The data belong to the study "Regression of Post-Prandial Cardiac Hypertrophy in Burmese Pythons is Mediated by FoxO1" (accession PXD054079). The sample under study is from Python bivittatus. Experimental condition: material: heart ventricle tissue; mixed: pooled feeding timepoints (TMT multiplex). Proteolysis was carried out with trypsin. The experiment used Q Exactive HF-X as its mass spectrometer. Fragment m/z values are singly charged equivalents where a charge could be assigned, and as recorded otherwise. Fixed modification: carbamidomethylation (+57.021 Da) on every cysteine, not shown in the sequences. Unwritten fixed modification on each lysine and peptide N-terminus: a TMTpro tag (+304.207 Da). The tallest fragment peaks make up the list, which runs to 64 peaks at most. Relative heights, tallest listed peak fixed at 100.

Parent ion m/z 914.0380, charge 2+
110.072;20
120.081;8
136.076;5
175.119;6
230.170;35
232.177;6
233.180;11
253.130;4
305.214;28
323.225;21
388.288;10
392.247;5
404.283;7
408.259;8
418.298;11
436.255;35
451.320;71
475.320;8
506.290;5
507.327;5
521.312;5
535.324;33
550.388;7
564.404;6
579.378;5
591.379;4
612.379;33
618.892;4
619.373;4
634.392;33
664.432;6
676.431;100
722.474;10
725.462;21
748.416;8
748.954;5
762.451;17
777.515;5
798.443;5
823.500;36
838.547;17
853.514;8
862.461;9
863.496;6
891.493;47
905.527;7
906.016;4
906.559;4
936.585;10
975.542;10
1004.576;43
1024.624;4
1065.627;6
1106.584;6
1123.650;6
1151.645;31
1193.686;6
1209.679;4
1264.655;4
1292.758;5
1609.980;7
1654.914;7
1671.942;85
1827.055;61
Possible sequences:
#1 MVVQEIFPQK - very strong, 99%
Mods: only the fixed ones
Calculated mass: 1826.0621 Da
Matched intensity: 52%
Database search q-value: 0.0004
Source protein: Endothelin-converting enzyme 2 isoform X1 (ECE2, A0A9F2RB22)
Protein positions: 410-419
Neutral mass: 1826.061 Da
Residues the ladder does not order: none
Fragment ions: Imm-F at 120.081, intact tag at 305.214, a1 at 408.259, b1 at 436.255, y1 at 451.320, a2 at 507.327, b2 at 535.324, y2 at 579.378, b3 at 634.392, y3 at 676.431, b4 at 762.451, y4 at 823.500, a5 at 863.496, b5 at 891.493, parent-NH3²⁺ at 905.527, y5 at 936.585, b6 at 1004.576, y6 at 1065.627, a7 at 1123.650, b7 at 1151.645, y7 at 1193.686, y8 at 1292.758